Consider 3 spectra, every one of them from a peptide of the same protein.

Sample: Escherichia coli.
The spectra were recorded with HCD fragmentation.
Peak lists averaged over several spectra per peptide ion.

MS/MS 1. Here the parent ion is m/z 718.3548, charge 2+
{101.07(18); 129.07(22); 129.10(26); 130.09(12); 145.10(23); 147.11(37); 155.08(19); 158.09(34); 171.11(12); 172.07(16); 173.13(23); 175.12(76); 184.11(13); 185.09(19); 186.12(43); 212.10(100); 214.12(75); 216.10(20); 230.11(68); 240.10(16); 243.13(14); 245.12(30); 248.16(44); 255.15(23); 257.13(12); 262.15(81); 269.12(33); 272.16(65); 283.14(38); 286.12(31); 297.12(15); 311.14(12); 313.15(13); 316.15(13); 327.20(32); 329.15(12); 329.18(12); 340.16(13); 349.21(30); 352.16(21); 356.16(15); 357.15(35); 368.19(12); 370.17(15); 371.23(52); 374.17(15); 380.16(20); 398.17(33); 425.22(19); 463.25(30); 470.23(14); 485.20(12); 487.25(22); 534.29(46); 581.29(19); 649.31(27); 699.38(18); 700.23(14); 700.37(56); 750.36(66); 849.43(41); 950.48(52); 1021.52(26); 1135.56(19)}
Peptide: GATANATVTDANTTK - 0.99
Explained peaks: [(101.07, "a2"), (129.07, "b2"), (129.10, "y1-H2O"), (130.09, "y1-NH3"), (147.11, "y1"), (212.10, "b3-H2O"), (230.11, "b3"), (248.16, "y2"), (257.13, "internal ANA"), (272.16, "internal ATV"), (283.14, "b4-H2O"), (316.15, "internal VTD"), (349.21, "y3"), (398.17, "b5-NH3"), (425.22, "y8++"), (463.25, "y4"), (534.29, "y5"), (649.31, "y6"), (750.36, "y7"), (849.43, "y8"), (950.48, "y9"), (1021.52, "y10"), (1135.56, "y11")]

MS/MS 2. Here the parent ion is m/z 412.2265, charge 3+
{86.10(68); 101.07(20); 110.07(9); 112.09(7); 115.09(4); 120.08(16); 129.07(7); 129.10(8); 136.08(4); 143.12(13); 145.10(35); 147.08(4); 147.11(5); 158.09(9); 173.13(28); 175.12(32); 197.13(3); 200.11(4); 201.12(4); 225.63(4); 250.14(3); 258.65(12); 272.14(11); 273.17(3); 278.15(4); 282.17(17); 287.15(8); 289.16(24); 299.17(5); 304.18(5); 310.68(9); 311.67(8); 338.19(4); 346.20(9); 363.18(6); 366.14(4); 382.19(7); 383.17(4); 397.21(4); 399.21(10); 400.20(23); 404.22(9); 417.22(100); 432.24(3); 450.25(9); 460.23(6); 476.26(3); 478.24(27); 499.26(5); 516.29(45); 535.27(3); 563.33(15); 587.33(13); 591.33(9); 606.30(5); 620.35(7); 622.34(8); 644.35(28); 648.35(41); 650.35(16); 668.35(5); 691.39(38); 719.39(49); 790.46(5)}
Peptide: FRSSLGAVQNR - 0.99
Explained peaks: [(86.10, "imm. L/I"), (101.07, "imm. Q"), (112.09, "imm. R-NH3"), (120.08, "imm. F"), (129.07, "internal GA"), (158.09, "y1-NH3"), (173.13, "internal SL-CO"), (175.12, "y1"), (201.12, "internal SL"), (250.14, "y4-NH3++"), (258.65, "y4++"), (272.14, "y2-NH3"), (287.15, "b2-NH3"), (289.16, "y2"), (299.17, "internal AVQ"), (304.18, "b2"), (399.21, "y3-H2O"), (400.20, "y3-NH3"), (417.22, "y3"), (450.25, "a4"), (460.23, "b4-H2O"), (478.24, "b4"), (499.26, "y4-NH3"), (516.29, "y4"), (563.33, "a5"), (587.33, "y5"), (591.33, "b5"), (620.35, "a6"), (644.35, "y6"), (648.35, "b6"), (691.39, "a7"), (719.39, "b7")]

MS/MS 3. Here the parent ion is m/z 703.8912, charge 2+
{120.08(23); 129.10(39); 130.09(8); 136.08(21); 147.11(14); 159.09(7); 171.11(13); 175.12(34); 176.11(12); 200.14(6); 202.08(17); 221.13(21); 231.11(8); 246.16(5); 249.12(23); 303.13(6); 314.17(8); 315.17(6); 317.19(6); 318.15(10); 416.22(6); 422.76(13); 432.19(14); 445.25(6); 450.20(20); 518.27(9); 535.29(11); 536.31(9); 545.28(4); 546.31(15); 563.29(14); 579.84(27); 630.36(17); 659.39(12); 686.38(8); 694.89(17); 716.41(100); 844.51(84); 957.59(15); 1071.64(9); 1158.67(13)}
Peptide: FTSNIKGLTQAAR - 0.99
Explained peaks: [(120.08, "imm. F"), (171.11, "internal GL"), (175.12, "y1"), (202.08, "internal SN"), (221.13, "a2"), (231.11, "b2-H2O"), (246.16, "y2"), (249.12, "b2"), (303.13, "internal TSN"), (315.17, "internal SNI"), (317.19, "y3"), (318.15, "b3-H2O"), (416.22, "internal TSNI"), (422.76, "y8++"), (432.19, "b4-H2O"), (445.25, "y4"), (450.20, "b4"), (535.29, "a5"), (536.31, "y10++"), (545.28, "b5-H2O"), (546.31, "y5"), (563.29, "b5"), (579.84, "y11++"), (630.36, "y12++"), (659.39, "y6"), (694.89, "precursor-H2O++"), (716.41, "y7"), (844.51, "y8"), (957.59, "y9"), (1071.64, "y10"), (1158.67, "y11")]

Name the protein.
Flagellin (fliC, P04949).

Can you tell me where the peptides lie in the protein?
FTSNIKGLTQAAR (54-66), GATANATVTDANTTK (261-275), FRSSLGAVQNR (424-434).

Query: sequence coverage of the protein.
In residues: 39 of 498, or 8%.